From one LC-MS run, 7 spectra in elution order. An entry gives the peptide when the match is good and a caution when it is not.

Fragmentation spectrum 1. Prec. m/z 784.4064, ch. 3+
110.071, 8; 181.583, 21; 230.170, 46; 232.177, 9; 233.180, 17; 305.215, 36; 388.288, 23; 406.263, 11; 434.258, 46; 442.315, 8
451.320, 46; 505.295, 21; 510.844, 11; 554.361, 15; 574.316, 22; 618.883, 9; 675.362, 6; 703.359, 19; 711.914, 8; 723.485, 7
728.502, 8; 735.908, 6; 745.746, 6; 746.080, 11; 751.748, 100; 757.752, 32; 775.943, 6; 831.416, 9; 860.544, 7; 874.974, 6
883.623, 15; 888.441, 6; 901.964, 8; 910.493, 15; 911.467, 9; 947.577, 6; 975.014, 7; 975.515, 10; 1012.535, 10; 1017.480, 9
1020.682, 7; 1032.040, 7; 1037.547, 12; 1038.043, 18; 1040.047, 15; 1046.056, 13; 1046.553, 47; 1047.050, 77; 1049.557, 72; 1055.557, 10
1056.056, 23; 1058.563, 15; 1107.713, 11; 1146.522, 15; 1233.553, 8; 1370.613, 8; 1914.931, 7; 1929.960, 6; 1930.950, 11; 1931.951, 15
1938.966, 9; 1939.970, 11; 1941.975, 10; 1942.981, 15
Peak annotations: 451.320 = y1 +K[TMTpro], 883.623 = y2 +K[TMTpro], 442.315 = y2^2+, 1020.682 = y3 +H, 510.844 = y3^2+, 1107.713 = y4 +S, 554.361 = y4^2+, 618.883 = y5^2+ +E, 711.914 = y7^2+ +GE, 775.943 = y8^2+ +Q, 434.258 = b1 +[TMTpro]-E, 505.295 = b2 +A, 874.974 = y10-98^2+, 910.493 = y11-98^2+, 574.316 = b3-98, 703.359 = b4-98, 831.416 = b5-98, 888.441 = b6-98, 1017.480 = b7-98, 1146.522 = b8-98, 1233.553 = b9-98, 1370.613 = b10-98, 901.964 = b11-98^2+, 406.263 = a1, 751.748 = p-98^3+, 110.071 = imm H, 305.215 = tag ion
Likeliest peptide: [TMTpro]-EAS[Phospho]EQGEESHK[TMTpro]K[TMTpro] - 0.99
Modifications: a TMTpro tag on the N-terminus, phosphorylation on S3, a TMTpro tag on K11 and a TMTpro tag on K12
Intensity explained: 43%

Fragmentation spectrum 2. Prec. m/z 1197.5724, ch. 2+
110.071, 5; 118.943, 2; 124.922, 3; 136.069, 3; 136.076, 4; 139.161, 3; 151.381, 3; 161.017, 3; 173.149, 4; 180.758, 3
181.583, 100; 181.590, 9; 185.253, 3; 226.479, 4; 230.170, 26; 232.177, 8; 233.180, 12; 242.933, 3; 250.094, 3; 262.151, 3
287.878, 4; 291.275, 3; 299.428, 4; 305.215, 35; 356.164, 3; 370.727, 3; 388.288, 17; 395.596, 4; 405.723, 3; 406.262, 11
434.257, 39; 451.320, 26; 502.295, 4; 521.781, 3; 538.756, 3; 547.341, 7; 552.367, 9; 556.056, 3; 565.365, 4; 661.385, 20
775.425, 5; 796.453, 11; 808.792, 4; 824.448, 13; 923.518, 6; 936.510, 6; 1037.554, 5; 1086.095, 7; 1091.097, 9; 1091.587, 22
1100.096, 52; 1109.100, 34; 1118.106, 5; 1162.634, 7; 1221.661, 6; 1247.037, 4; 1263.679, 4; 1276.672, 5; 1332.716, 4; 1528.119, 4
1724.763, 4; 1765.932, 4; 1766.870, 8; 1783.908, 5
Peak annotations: 451.320 = y1 +K[TMTpro], 552.367 = y2 +T, 434.257 = b1 +[TMTpro]-E, 547.341 = b2 +L, 661.385 = b3 +N, 824.448 = b4 +Y, 923.518 = b5 +V, 1037.554 = b6 +N, 936.510 = y6-98, 406.262 = a1, 796.453 = a4, 136.076 = imm Y, 305.215 = tag ion
Likeliest peptide: [TMTpro]-ELNYVNS[Phospho]RSNS[Phospho]NTK[TMTpro] - 0.50 or [TMTpro]-ELNYVNS[Phospho]RS[Phospho]NSNTK[TMTpro] - 0.40 or [TMTpro]-ELNYVNSRS[Phospho]NS[Phospho]NTK[TMTpro] - 0.05

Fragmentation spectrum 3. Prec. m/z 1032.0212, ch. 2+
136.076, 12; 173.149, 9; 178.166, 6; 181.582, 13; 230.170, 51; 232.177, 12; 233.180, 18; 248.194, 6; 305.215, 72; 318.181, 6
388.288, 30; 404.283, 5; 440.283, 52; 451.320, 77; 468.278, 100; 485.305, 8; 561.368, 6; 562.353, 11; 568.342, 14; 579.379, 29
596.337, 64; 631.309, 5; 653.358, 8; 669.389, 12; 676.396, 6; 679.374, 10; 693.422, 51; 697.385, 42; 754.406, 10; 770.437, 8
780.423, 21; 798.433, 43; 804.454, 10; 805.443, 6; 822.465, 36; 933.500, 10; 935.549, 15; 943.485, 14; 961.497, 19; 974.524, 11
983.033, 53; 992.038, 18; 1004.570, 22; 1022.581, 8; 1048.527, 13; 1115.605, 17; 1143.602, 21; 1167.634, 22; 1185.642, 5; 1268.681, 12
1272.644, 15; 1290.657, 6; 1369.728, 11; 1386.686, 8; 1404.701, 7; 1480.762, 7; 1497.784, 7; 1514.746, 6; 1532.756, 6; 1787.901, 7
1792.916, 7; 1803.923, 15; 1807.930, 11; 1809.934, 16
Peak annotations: 451.320 = y1 +K[TMTpro], 579.379 = y2 +Q, 693.422 = y3 +N, 822.465 = y4 +E, 935.549 = y5 +I, 468.278 = b1 +[TMTpro]-Y, 596.337 = b2 +Q, 697.385 = b3 +T, 798.433 = b4 +T, 961.497 = b5 +Y, 561.368 = y2-18, 562.353 = y2-17, 676.396 = y3-17, 804.454 = y4-18, 805.443 = y4-17, 1004.570 = y6-98, 1167.634 = y7-98, 1268.681 = y8-98, 1369.728 = y9-98, 1497.784 = y10-98, 679.374 = b3-18, 780.423 = b4-18, 943.485 = b5-18, 1143.602 = b7-98, 1272.644 = b8-98, 1386.686 = b9-98, 1514.746 = b10-98, 440.283 = a1, 568.342 = a2, 669.389 = a3, 770.437 = a4, 933.500 = a5, 983.033 = p-98^2+, 136.076 = imm Y, 305.215 = tag ion
Likeliest peptide: [TMTpro]-YQTTYS[Phospho]IENQK[TMTpro] - 0.99
Modifications: a TMTpro tag on the N-terminus, phosphorylation on S6 and a TMTpro tag on K11
Intensity explained: 73%

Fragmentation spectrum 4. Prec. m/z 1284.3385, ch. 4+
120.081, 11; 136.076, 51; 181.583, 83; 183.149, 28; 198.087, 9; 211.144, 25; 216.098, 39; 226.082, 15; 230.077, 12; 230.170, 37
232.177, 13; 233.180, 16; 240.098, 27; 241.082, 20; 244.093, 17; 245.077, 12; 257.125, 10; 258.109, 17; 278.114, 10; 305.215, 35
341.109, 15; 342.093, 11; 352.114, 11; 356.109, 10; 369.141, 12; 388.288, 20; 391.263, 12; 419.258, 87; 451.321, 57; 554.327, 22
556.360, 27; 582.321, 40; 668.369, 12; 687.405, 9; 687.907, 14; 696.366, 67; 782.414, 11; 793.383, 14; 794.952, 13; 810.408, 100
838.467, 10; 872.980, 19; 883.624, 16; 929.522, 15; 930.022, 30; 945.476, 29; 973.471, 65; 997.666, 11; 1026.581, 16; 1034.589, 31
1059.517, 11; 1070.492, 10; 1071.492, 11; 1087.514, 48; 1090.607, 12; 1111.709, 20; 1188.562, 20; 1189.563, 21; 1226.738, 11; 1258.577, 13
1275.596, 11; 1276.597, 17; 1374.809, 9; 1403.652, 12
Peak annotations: 451.321 = y1 +K[TMTpro], 883.624 = y2 +K[TMTpro], 997.666 = y3 +N, 1111.709 = y4 +N, 556.360 = y4^2+, 1226.738 = y5 +D, 687.405 = y6^2+ +F, 794.952 = y8^2+ +SQ, 838.467 = y9^2+ +S, 419.258 = b1 +[TMTpro]-N, 582.321 = b2 +Y, 696.366 = b3 +N, 810.408 = b4 +N, 973.471 = b5 +Y, 1087.514 = b6 +N, 1188.562 = b7 +T, 1275.596 = b8 +S, 1403.652 = b9 +Q, 872.980 = y10-98^2+, 929.522 = y11-98^2+, 1034.589 = y13-98^2+, 793.383 = b4-17, 1070.492 = b6-17, 1258.577 = b8-17, 391.263 = a1, 554.327 = a2, 668.369 = a3, 782.414 = a4, 945.476 = a5, 1059.517 = a6, 183.149 = PL-28 internal, 198.087 = NT-18 internal, 211.144 = PL internal, 216.098 = NT internal, 226.082 = NE-18 internal, 230.077 = DN internal, 240.098 = QE-18 internal, 244.093 = NE internal, 245.077 = ED internal, 257.125 = QQ internal, 258.109 = QE internal, 278.114 = YN internal, 120.081 = imm F, 136.076 = imm Y, 305.215 = tag ion, 687.907 = y6^2+ M+1, 930.022 = y11-98^2+ M+1, 1071.492 = b6-17 M+1, 1189.563 = b7 M+1, 1276.597 = b8 M+1
Likeliest peptide: [TMTpro]-NYNNYNTSQQEEDDNSFNENDEPLIS[Phospho]SSQFDNNK[TMTpro]K[TMTpro] - 0.85 or [TMTpro]-NYNNYNTSQQEEDDNSFNENDEPLISS[Phospho]SQFDNNK[TMTpro]K[TMTpro] - 0.10
Modifications: a TMTpro tag on the N-terminus, phosphorylation on S26, a TMTpro tag on K34 and a TMTpro tag on K35
Intensity explained: 81%

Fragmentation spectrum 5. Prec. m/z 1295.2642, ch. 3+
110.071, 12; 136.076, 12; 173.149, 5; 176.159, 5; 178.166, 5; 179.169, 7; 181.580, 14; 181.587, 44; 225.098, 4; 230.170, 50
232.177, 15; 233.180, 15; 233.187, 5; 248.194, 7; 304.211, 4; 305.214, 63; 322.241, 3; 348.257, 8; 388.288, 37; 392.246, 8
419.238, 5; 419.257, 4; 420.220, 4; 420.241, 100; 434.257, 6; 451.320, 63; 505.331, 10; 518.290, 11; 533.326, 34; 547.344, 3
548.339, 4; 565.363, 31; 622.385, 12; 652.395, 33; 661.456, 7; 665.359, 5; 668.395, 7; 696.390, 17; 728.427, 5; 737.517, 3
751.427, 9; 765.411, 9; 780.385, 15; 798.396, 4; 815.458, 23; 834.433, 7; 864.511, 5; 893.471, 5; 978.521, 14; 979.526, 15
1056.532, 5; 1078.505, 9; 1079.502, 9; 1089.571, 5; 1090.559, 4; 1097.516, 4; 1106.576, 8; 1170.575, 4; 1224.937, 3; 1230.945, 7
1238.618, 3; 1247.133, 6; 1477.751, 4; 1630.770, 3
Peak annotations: 451.320 = y1 +K[TMTpro], 565.363 = y2 +N, 652.395 = y3 +S, 815.458 = y4 +Y, 978.521 = y5 +Y, 1106.576 = y6 +Q, 1477.751 = y9 +EEL, 420.241 = b1 +[TMTpro]-D, 533.326 = b2 +I, 696.390 = b3 +Y, 548.339 = y2-17, 765.411 = b4-98, 392.246 = a1, 505.331 = a2, 668.395 = a3, 136.076 = imm Y, 305.214 = tag ion, 979.526 = y5 M+1
Likeliest peptide: [TMTpro]-DIYS[Phospho]S[Phospho]EDEQNNSK[TMTpro]QEELQYYSNK[TMTpro] - 0.45 or [TMTpro]-DIYS[Phospho]SEDEQNNS[Phospho]K[TMTpro]QEELQYYSNK[TMTpro] - 0.35 or [TMTpro]-DIYSS[Phospho]EDEQNNS[Phospho]K[TMTpro]QEELQYYSNK[TMTpro] - 0.15

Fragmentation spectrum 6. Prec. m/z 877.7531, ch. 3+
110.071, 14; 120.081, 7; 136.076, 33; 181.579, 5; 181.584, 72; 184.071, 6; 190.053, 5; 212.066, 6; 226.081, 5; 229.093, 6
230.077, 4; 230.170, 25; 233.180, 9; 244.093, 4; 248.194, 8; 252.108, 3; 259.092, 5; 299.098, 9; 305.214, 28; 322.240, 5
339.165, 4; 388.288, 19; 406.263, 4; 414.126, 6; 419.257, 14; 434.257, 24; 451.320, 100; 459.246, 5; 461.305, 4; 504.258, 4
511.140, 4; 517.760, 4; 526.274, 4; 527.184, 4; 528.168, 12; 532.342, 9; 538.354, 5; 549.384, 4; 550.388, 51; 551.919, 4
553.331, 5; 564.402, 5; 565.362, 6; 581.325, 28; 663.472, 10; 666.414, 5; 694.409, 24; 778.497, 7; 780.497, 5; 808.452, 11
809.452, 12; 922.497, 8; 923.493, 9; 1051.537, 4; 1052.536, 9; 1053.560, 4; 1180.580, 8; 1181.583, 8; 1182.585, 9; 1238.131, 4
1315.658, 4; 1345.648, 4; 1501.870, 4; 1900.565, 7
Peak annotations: 451.320 = y1 +K[TMTpro], 550.388 = y2 +V, 663.472 = y3 +I, 778.497 = y4 +D, 434.257 = b1 +[TMTpro]-E, 581.325 = b2 +F, 694.409 = b3 +I, 808.452 = b4 +N, 922.497 = b5 +N, 1051.537 = b6 +E, 1180.580 = b7 +E, 406.263 = a1, 553.331 = a2, 666.414 = a3, 226.081 = NE-18 internal, 229.093 = NN internal, 230.077 = DN internal, 244.093 = NE internal, 259.092 = EE internal, 120.081 = imm F, 136.076 = imm Y, 305.214 = tag ion, 923.493 = b5 M+1, 1181.583 = b7 M+1, 1182.585 = b7 M+2
Likeliest peptide: [TMTpro]-EFINNEEYNS[Phospho]DNDIVK[TMTpro] - 0.85 or [TMTpro]-EFINNEEY[Phospho]NSDNDIVK[TMTpro] - 0.15
Modifications: a TMTpro tag on the N-terminus, phosphorylation on S10 and a TMTpro tag on K16
Intensity explained: 55%

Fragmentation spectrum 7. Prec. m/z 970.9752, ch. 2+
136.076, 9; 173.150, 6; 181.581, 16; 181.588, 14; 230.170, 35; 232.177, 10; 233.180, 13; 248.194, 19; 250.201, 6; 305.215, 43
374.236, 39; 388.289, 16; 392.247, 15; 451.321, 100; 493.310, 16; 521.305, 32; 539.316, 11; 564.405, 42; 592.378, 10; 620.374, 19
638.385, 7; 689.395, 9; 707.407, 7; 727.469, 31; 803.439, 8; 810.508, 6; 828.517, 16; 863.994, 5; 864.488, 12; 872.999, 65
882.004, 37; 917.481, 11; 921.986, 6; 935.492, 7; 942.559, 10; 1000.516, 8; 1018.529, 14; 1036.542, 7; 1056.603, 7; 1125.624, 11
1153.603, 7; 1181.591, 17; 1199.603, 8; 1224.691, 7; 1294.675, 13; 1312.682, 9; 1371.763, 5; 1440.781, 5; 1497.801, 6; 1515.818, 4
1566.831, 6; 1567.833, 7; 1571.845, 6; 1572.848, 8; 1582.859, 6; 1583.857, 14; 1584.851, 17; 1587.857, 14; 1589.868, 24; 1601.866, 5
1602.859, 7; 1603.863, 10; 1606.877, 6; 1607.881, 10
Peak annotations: 451.321 = y1 +K[TMTpro], 564.405 = y2 +L, 727.469 = y3 +Y, 828.517 = y4 +T, 942.559 = y5 +N, 1056.603 = y6 +N, 810.508 = y4-18, 1125.624 = y7-98, 1224.691 = y8-98, 1371.763 = y9-98, 521.305 = b2-98, 620.374 = b3-98, 921.986 = p-98^2+, 136.076 = imm Y, 305.215 = tag ion
Likeliest peptide: [TMTpro]-S[Phospho]FVS[Phospho]NNTYLK[TMTpro] - 0.90 or [TMTpro]-S[Phospho]FVSNNT[Phospho]YLK[TMTpro] - 0.05
Modifications: a TMTpro tag on the N-terminus, phosphorylation on S1, phosphorylation on S4 and a TMTpro tag on K10
Intensity explained: 35%

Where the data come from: The sample was sourced from Plasmodium falciparum 3D7. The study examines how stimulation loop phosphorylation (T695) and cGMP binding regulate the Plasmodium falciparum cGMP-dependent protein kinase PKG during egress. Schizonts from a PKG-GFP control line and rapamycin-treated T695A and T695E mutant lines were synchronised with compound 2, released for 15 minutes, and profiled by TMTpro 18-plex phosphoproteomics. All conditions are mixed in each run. Experimental condition: strain: 3D7; material: schizonts; treatment: compound 2 for 2 h then washout for 15 min; extract: phosphopeptides (SMOAC TiO2 and Fe-NTA), high pH reversed-phase fraction; tmt mix: PKG-GFP control, pkg T695A and pkg T695E lines (rapamycin treated), 3 biological x 2 technical replicates; fraction: 4. The protein sample was treated with trypsin for digestion. Peptides were fragmented with HCD and the spectra were recorded on Orbitrap Eclipse.